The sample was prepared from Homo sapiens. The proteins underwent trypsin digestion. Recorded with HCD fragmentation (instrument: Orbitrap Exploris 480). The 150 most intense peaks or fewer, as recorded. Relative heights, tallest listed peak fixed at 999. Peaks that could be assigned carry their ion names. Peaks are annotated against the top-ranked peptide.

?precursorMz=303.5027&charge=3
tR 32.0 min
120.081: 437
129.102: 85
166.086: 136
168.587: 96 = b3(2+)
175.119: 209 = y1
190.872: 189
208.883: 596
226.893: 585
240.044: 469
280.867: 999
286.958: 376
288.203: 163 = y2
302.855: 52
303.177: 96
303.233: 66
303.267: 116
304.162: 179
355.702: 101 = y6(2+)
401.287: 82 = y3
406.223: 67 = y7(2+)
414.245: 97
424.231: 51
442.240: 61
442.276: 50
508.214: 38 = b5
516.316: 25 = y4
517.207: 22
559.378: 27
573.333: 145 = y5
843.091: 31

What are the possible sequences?
PTHGDIIR (firm, 98%)

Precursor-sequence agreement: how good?
The calculated m/z equals 303.5031; accordingly, the error equals -1.4 ppm.